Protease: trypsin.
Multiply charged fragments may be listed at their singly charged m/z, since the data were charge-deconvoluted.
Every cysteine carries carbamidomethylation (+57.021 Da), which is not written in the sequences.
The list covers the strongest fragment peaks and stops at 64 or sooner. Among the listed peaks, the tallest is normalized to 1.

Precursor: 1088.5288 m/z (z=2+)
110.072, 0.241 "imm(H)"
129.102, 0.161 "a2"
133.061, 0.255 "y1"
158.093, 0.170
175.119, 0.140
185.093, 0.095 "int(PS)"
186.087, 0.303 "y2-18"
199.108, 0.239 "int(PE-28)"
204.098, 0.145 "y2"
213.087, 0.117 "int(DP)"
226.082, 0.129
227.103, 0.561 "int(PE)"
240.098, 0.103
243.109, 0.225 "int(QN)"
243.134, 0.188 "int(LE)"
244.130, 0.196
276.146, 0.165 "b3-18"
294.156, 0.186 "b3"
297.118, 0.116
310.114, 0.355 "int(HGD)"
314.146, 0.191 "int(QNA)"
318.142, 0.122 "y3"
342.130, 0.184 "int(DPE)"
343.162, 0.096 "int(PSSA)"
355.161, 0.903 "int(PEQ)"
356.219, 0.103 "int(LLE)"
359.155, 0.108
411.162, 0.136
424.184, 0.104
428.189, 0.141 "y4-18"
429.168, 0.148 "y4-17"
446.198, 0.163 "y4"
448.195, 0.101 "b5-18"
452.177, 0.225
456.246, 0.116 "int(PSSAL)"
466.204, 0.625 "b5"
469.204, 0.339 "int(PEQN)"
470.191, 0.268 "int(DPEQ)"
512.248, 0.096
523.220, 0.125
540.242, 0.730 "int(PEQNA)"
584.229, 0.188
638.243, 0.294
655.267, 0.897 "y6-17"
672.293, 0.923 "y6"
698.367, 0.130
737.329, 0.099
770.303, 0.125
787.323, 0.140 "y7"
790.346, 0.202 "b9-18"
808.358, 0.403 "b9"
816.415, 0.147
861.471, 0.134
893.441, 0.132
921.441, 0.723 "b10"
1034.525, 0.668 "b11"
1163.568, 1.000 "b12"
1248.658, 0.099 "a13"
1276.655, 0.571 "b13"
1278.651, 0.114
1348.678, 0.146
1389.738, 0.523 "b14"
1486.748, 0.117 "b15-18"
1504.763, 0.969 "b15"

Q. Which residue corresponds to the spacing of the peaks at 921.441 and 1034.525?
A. It works out to 113.084, which fits leucine or isoleucine (L/I) (residue mass 113.084).

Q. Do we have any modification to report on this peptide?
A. Nope.

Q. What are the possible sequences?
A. GVHGDPSSALLELLDPEQNAN
Posterior probability: 99%

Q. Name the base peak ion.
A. m/z: 1163.568 | Ion: b12 | Description: the first 12 residues (GVHGDPSSALLE), charge 1+

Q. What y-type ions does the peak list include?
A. y1, y2, y3, y4, y6 and y7.